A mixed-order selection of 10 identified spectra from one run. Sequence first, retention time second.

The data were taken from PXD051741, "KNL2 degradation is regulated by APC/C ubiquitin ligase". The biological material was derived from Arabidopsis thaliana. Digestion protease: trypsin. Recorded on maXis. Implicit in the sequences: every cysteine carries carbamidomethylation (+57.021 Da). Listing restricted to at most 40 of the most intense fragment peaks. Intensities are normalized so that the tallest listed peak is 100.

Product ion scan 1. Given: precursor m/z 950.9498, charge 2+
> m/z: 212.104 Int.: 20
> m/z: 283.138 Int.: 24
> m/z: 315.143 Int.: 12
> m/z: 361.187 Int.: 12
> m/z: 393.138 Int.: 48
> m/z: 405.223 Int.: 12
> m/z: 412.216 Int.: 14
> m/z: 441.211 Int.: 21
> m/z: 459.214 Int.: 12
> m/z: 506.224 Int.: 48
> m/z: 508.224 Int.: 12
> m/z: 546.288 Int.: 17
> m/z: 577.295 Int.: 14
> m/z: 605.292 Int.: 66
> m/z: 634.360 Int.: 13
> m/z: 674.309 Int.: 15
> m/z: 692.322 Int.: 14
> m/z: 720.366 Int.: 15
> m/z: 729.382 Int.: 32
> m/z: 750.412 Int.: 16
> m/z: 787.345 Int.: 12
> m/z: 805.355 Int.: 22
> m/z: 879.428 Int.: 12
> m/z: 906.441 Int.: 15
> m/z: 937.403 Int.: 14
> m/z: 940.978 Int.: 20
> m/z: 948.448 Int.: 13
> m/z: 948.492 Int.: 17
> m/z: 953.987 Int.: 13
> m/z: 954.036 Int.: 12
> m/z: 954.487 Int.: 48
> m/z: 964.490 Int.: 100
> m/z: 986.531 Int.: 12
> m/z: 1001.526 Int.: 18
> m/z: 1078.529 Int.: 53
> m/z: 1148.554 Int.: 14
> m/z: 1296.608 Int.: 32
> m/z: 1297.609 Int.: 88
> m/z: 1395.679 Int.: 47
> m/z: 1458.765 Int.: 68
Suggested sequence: DGGYLVSMNPFDTVVMR [99%]
Interpreted peaks: {"NP internal": 212.104, "b4": 393.138, "y3": 405.223, "b5": 506.224, "a6": 577.295, "b6": 605.292, "b7-H2O": 674.309, "b7": 692.322, "y6": 720.366, "b8-H2O": 805.355, "b9": 937.403, "y8": 964.490, "y9": 1078.529, "y11": 1296.608, "y12": 1395.679}
tR = 72.0 min

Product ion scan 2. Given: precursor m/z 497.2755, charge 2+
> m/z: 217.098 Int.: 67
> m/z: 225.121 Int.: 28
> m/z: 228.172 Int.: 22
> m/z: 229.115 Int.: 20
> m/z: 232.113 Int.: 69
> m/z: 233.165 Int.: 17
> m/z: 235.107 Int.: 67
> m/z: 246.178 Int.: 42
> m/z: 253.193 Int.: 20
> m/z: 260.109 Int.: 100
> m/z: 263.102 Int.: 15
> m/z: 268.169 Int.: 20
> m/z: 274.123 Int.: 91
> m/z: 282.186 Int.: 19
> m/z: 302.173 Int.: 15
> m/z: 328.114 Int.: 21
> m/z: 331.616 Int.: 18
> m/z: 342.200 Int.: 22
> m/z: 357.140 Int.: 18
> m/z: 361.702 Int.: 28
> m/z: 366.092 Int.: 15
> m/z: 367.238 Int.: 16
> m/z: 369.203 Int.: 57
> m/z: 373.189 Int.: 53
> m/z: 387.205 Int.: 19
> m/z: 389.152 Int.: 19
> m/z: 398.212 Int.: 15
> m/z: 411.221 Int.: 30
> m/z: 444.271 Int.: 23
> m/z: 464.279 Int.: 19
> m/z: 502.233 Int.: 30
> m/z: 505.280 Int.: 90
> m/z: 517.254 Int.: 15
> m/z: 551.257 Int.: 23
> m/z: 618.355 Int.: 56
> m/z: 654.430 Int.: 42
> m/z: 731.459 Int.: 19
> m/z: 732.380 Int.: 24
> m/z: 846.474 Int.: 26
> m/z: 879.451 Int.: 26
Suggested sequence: FDILCVVK [99%]
Interpreted peaks: {"y2-H2O": 228.172, "a2": 235.107, "y2": 246.178, "b2": 263.102, "DIL internal": 342.200, "LCV internal": 373.189, "ILC internal": 387.205, "DILC internal": 502.233, "y4": 505.280, "y5": 618.355, "y6": 731.459, "y7": 846.474}
tR = 52.9 min

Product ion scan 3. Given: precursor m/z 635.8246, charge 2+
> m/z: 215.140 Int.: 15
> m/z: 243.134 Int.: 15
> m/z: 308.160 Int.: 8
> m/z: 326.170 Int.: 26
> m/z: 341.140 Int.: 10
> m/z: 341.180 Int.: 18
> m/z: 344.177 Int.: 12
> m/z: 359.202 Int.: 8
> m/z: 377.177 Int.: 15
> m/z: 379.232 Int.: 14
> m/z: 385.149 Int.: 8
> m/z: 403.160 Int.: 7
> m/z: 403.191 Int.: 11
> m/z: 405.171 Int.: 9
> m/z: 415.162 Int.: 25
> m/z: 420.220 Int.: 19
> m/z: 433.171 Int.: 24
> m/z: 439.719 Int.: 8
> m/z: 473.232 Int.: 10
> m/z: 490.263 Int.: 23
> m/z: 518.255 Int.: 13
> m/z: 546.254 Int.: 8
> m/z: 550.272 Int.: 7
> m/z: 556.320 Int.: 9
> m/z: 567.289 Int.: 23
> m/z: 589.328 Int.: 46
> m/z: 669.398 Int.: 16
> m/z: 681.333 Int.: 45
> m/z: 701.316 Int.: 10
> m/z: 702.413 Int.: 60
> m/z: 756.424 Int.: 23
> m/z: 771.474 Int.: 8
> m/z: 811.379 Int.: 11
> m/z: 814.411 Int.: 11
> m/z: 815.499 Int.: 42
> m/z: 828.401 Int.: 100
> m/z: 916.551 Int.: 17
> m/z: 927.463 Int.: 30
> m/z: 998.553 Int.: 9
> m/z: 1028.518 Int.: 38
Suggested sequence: ELTVFNFSTGR [99%]
Interpreted peaks: {"a2": 215.140, "b2": 243.134, "b3-H2O": 326.170, "y4-NH3": 403.191, "y4": 420.220, "y5": 567.289, "y6": 681.333, "y7-NH3": 811.379, "y7": 828.401, "y8": 927.463, "y9": 1028.518}
tR = 52.7 min

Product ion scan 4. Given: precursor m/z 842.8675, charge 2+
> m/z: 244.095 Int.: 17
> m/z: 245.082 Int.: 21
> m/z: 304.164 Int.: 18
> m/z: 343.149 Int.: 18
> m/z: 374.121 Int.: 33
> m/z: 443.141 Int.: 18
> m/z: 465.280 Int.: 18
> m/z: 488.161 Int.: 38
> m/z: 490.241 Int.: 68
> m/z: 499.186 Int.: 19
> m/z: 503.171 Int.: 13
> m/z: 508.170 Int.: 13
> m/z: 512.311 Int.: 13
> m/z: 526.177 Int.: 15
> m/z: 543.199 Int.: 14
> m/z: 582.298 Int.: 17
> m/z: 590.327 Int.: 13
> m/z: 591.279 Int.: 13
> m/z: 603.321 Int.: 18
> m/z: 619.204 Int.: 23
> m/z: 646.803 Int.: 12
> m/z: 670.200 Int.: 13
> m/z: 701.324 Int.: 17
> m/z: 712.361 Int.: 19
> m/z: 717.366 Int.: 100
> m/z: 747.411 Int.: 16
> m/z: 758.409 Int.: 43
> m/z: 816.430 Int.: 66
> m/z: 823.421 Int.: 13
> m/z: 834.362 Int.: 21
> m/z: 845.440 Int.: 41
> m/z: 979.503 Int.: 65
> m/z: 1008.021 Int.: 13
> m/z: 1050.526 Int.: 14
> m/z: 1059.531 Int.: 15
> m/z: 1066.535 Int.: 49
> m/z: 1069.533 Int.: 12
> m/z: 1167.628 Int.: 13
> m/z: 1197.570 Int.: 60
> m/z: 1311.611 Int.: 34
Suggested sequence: DEENMSYVNIWER [99%]
Interpreted peaks: {"EN internal": 244.095, "y2": 304.164, "b3": 374.121, "b4": 488.161, "y3": 490.241, "y4": 603.321, "b5": 619.204, "y5": 717.366, "y6": 816.430, "parent-NH3^2": 834.362, "y7": 979.503, "y8": 1066.535, "y9": 1197.570, "y10": 1311.611}
tR = 56.9 min

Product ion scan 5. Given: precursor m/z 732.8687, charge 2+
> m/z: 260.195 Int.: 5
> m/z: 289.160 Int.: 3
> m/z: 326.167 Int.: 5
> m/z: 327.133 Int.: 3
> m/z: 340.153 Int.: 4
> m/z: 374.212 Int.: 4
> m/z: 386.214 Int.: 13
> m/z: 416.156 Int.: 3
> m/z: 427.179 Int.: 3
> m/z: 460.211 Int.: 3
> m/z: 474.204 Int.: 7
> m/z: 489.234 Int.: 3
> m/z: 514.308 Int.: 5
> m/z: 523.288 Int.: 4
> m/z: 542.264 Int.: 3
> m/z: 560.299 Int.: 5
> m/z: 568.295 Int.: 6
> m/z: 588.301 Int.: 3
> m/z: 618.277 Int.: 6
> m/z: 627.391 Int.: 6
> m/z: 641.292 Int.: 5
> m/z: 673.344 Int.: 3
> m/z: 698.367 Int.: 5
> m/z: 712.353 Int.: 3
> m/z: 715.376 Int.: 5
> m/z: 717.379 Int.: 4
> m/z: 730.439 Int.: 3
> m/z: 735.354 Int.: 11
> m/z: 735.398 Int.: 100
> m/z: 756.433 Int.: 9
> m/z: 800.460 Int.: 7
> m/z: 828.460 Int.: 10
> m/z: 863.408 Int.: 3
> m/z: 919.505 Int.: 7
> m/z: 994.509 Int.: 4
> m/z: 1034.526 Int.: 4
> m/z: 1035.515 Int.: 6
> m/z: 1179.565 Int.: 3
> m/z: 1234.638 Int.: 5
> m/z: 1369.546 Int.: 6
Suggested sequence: TEVTDYELKPGGR [99%]
Interpreted peaks: {"y3": 289.160, "y4": 386.214, "y5": 514.308, "y10^2": 568.295, "y6": 627.391, "y12-H2O^2": 673.344, "y7": 756.433, "y8": 919.505, "y9": 1034.526, "y11": 1234.638}
tR = 29.0 min

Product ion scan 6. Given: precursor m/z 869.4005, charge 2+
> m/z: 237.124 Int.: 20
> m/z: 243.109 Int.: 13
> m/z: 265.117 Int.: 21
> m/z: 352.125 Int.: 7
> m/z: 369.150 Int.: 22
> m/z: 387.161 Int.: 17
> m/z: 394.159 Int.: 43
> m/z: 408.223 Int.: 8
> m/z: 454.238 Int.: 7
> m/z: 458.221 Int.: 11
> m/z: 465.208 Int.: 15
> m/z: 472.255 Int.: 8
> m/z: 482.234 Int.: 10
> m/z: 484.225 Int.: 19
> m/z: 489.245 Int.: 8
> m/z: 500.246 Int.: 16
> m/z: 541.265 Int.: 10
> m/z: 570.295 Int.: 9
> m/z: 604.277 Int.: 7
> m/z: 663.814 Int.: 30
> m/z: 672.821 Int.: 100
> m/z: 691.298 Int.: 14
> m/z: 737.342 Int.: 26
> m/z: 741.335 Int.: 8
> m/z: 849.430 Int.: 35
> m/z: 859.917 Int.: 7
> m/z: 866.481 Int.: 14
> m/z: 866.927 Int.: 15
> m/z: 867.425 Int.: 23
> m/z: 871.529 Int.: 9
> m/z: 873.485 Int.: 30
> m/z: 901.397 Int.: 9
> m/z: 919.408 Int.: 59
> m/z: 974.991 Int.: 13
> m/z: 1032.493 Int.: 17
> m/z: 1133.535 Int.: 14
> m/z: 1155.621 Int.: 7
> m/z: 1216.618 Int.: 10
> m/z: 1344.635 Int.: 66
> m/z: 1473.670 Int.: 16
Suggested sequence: TYEPNTIDLSDQGER [99%]
Interpreted peaks: {"a2": 237.124, "b2": 265.117, "b3": 394.159, "y4": 489.245, "y12-H2O^2": 663.814, "y12^2": 672.821, "y6": 691.298, "y13^2": 737.342, "y8-H2O": 901.397, "y8": 919.408, "y9": 1032.493, "y10": 1133.535, "y12": 1344.635, "y13": 1473.670}
tR = 37.6 min

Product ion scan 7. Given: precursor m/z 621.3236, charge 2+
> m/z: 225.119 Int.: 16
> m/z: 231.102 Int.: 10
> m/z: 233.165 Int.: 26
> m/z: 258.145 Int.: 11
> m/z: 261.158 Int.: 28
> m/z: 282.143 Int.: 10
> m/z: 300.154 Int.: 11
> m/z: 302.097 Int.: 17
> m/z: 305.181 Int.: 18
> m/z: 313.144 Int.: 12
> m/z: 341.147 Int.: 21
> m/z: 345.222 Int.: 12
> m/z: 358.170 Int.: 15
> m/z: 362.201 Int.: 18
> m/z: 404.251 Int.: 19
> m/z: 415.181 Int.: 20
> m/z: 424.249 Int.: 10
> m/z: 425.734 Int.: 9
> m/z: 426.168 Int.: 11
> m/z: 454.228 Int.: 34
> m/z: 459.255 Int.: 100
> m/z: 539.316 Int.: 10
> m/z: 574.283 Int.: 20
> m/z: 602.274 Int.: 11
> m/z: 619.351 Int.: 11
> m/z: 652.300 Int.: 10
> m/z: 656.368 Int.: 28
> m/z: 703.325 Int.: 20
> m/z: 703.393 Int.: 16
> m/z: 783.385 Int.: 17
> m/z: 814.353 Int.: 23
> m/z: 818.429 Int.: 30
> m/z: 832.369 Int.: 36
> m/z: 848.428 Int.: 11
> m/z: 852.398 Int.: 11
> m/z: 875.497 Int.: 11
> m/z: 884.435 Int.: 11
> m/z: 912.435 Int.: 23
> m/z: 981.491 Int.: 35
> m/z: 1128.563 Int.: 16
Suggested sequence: LFYDGELVASK [99%]
Interpreted peaks: {"a2": 233.165, "VAS internal": 258.145, "b2": 261.158, "GEL-H2O internal": 282.143, "GEL internal": 300.154, "DGE internal": 302.097, "y3": 305.181, "y4": 404.251, "DGEL internal": 415.181, "FYD internal": 426.168, "y7": 703.393, "y8": 818.429, "y9": 981.491, "y10": 1128.563}
tR = 45.3 min

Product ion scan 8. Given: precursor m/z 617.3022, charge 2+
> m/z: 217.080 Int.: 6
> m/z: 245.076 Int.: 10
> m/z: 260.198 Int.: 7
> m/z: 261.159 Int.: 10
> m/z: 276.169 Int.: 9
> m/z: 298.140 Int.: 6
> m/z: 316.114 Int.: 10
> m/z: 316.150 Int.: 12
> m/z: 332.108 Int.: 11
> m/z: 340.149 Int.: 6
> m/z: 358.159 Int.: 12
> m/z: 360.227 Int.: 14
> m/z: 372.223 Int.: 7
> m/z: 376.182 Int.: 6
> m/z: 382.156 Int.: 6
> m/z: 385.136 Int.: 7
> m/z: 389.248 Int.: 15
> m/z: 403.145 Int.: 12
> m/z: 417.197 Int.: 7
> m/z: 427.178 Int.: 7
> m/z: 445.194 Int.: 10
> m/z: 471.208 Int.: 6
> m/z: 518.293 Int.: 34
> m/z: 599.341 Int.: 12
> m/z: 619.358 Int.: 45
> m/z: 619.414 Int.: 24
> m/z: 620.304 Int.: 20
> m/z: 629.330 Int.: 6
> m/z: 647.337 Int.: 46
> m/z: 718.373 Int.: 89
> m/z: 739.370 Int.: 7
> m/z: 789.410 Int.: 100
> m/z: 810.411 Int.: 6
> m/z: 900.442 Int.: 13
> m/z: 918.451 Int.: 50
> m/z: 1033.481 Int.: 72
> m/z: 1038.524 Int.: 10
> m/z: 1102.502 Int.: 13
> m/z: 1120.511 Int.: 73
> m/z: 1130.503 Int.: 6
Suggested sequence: LSDEAAEELTR [99%]
Interpreted peaks: {"DE-CO internal": 217.080, "DE internal": 245.076, "y2": 276.169, "b3-H2O": 298.140, "DEA internal": 316.114, "b3": 316.150, "SDE internal": 332.108, "y3-NH3": 372.223, "y3": 389.248, "SDEA internal": 403.145, "a4": 417.197, "b4-H2O": 427.178, "b4": 445.194, "y4": 518.293, "y5-H2O": 629.330, "y5": 647.337, "y6": 718.373, "y7": 789.410, "y8-H2O": 900.442, "y8": 918.451, "y9": 1033.481, "y10-H2O": 1102.502, "y10": 1120.511}
tR = 31.8 min

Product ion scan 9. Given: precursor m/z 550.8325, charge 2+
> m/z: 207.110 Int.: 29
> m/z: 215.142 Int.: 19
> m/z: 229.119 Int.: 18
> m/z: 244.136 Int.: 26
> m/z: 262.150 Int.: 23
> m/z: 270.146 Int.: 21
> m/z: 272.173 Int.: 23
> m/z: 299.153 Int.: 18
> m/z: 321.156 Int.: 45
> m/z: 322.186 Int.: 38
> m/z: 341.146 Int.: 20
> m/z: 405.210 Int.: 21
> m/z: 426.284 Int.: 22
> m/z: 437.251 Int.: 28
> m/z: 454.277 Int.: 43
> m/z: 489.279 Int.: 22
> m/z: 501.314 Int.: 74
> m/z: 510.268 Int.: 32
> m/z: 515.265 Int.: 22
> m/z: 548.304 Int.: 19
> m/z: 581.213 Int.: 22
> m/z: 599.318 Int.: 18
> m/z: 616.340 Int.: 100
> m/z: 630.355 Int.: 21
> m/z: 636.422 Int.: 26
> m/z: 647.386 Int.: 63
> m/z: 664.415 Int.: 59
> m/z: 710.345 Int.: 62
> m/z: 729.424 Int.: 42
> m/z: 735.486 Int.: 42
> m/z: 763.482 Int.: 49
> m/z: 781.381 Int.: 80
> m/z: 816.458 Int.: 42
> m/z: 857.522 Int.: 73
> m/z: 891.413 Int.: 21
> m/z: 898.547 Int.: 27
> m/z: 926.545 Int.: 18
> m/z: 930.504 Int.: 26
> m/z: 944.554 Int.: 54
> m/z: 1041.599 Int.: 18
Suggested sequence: RSPLPLVYR [99%]
Interpreted peaks: {"y2-NH3": 321.156, "a4": 426.284, "y3": 437.251, "b4": 454.277, "y5-NH3": 630.355, "a6": 636.422, "y5": 647.386, "b6": 664.415, "a7": 735.486, "b7": 763.482, "y7": 857.522, "a8": 898.547, "b8": 926.545, "y8": 944.554}
tR = 30.3 min

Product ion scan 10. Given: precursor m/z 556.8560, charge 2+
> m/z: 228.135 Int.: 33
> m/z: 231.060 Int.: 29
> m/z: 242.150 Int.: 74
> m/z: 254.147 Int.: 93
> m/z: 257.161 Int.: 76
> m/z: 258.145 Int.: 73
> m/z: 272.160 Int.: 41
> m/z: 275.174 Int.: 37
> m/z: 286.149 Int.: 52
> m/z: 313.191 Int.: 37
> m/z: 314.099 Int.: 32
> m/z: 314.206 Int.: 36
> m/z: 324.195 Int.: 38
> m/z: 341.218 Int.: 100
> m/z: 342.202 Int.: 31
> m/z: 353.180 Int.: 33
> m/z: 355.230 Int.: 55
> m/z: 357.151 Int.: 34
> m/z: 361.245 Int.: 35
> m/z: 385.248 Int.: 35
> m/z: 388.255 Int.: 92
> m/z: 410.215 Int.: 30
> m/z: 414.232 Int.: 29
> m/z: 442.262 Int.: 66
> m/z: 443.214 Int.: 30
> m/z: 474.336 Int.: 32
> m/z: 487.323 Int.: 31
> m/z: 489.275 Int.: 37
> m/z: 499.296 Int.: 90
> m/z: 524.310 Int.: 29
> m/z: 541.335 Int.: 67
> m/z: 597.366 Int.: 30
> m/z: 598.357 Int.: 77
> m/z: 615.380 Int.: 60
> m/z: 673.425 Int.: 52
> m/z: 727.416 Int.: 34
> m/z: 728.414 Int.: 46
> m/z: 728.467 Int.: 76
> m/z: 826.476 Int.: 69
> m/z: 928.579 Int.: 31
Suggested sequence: LASLLQVLQK [99%]
Interpreted peaks: {"b3-H2O": 254.147, "y2-H2O": 257.161, "y2-NH3": 258.145, "b3": 272.160, "y2": 275.174, "SLL internal": 314.206, "LQV internal": 341.218, "b4": 385.248, "y3": 388.255, "y4": 487.323, "y5-NH3": 598.357, "y5": 615.380, "y6": 728.467, "y8": 928.579}
tR = 51.7 min